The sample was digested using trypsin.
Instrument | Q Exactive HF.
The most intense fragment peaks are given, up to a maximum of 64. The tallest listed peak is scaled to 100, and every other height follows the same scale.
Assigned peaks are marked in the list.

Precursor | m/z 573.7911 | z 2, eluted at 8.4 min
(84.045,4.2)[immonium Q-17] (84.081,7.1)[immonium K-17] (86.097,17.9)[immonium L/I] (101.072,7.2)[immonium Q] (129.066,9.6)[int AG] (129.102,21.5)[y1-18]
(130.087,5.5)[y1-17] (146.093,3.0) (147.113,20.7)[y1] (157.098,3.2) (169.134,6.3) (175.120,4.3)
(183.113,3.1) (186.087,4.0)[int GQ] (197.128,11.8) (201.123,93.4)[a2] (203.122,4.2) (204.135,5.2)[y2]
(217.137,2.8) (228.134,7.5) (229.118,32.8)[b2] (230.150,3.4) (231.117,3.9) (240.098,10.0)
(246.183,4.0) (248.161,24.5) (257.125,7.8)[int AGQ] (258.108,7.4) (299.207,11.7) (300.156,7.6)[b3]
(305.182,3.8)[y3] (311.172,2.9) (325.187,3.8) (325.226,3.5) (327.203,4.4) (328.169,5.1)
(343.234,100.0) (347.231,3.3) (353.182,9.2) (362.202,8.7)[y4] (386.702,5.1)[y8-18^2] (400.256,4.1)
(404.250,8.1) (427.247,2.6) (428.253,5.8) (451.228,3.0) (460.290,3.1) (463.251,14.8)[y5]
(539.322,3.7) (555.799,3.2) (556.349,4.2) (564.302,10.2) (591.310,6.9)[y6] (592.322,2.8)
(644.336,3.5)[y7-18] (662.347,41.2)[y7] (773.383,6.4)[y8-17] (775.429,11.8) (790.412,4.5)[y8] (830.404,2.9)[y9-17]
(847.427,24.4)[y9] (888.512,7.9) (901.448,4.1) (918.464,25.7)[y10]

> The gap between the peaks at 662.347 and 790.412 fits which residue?
The gap amounts to 128.065; the matching residue is glutamine (Q) at residue mass 128.059.

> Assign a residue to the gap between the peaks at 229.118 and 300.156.
The difference is 71.038, which corresponds to alanine (A), residue mass 71.037.

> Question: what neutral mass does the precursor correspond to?
1145.568 Da, which is the difference m/z − 1.00728 multiplied by 2.

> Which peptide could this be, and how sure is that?
DIAGQAQTGTGK
Confidence in the match: confident, 99%
Next best: -

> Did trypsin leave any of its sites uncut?
Count: 0.

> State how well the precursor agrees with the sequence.
Theoretical m/z = 573.7911, thus error = 0.0 ppm.

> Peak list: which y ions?
y1, y2, y3, y4, y5, y6, y7, y8, y9 and y10.